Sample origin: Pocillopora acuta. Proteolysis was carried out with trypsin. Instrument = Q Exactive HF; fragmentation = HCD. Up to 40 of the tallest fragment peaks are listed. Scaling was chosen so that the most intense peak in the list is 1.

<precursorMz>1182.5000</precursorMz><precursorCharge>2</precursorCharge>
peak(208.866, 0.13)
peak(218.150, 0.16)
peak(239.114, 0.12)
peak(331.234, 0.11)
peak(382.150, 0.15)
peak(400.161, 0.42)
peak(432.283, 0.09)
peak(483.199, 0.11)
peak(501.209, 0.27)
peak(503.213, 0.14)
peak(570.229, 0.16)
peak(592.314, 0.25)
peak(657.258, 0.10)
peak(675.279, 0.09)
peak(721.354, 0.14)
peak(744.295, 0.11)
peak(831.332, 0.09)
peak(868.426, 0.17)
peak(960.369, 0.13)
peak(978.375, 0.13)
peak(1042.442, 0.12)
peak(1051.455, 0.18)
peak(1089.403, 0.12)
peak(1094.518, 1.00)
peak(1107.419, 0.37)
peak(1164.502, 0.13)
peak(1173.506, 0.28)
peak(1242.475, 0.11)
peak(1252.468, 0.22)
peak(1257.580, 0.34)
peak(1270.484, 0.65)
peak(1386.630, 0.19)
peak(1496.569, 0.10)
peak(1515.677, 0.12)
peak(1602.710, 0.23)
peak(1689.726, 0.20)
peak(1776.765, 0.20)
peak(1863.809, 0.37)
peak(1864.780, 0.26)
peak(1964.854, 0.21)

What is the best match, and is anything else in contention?
FDHTSSSSEEYPEFEC(cam)TLAK
Assignment confidence: confident, 99%
Other possibilities: none close

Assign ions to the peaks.
218.150 (y2) | 331.234 (y3) | 432.283 (y4) | 592.314 (y5) | 721.354 (y6) | 868.426 (y7) | 1094.518 (y9) | 1257.580 (y10) | 1386.630 (y11) | 1515.677 (y12) | 1602.710 (y13) | 1689.726 (y14) | 1776.765 (y15) | 1863.809 (y16) | 1964.854 (y17) | 1051.455 (y18^2) | 400.161 (b3) | 501.209 (b4) | 675.279 (b6) | 978.375 (b9) | 1107.419 (b10) | 1270.484 (b11) | 1496.569 (b13) | 1042.442 (y18-H2O^2) | 382.150 (b3-H2O) | 483.199 (b4-H2O) | 570.229 (b5-H2O) | 657.258 (b6-H2O) | 744.295 (b7-H2O) | 831.332 (b8-H2O) | 960.369 (b9-H2O) | 1089.403 (b10-H2O) | 1252.468 (b11-H2O) | 1173.506 (precursor-H2O^2) | 239.114 (HT internal) | 503.213 (PEFE internal)

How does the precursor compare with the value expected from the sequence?
Calc. m/z 1182.5023, error -1.9 ppm.